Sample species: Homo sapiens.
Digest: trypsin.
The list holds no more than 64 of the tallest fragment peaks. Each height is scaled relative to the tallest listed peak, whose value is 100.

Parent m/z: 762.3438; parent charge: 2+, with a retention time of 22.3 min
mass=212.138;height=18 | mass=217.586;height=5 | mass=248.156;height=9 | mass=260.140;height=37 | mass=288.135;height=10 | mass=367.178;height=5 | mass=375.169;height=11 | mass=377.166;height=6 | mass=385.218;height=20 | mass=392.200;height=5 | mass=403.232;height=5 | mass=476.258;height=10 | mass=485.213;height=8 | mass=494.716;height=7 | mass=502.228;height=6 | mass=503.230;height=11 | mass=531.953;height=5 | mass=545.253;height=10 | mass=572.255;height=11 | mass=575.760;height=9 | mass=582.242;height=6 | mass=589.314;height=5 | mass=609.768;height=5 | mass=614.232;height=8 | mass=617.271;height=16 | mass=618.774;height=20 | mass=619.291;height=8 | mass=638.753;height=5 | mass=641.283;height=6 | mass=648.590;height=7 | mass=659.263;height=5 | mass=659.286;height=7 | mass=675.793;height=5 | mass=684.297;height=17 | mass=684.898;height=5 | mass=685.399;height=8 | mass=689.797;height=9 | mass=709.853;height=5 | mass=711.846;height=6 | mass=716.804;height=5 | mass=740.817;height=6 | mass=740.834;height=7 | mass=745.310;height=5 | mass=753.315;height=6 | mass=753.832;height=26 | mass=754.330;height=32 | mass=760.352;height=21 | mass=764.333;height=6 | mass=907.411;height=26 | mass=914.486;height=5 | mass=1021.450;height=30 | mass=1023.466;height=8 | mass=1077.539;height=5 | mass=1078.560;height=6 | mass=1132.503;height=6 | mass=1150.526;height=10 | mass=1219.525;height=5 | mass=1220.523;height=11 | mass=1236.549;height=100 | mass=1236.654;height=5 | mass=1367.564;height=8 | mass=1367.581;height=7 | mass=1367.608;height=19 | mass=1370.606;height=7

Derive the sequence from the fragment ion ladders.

Precursor m/z 762.3438 at 2+ works out to 1522.673 Da neutral mass.

The y-ion series, read from the C-terminus, with a start of 19.018 (water plus a proton):
y2 248.156: +229.138 = a gap that could be K + T
y3 385.218: +137.062 = H
y4 545.253: +160.035 = C(+57.02)
y5 659.286: +114.033 = N
y6 760.352: +101.066 = T
y7 907.411: +147.059 = F
y8 1021.450: +114.039 = N
y10 1236.549: +215.099 = a gap that could be N + T, or Q + S
y11 1367.581: +131.032 = M
Remainder from the last y ion to MH+: 156.10 = V with the terminal +57.02

b-ion ladder, read starting at the N-terminus, from a single proton (1.007):
b2 288.135: +287.128 = a gap that could be M + R, or T + W
b3 375.169: +87.034 = S
b4 503.230: +128.061 = Q
b5 617.271: +114.041 = N
b6 764.333: +147.062 = F

That gives (+57.02)-VMSQNFTNC(+57.02)H[gap 229.138]; these steps do not settle the rest.

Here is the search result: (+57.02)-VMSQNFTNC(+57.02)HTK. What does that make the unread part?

- TK: calculated 229.143, observed 229.138
Total: 1522.666 Da calculated, 1522.673 Da from the precursor.

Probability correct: 0.85
Labelled peaks: 248.156 y2 | 385.218 y3 | 545.253 y4 | 659.286 y5 | 760.352 y6 | 907.411 y7 | 1021.450 y8 | 1236.549 y10 | 618.774 y10²⁺ | 1367.581 y11 | 684.297 y11²⁺ | 288.135 b2 | 375.169 b3 | 503.230 b4 | 617.271 b5 | 764.333 b6 | 638.753 b10²⁺ | 641.283 y5-H2O | 502.228 y8-H2O²⁺ | 1132.503 y9-NH3 | 1219.525 y10-NH3 | 609.768 y10-H2O²⁺ | 675.793 y11-NH3²⁺ | 485.213 b4-H2O | 260.140 a2 | 753.832 prec-NH3²⁺ | 754.330 prec-NH3²⁺ M+1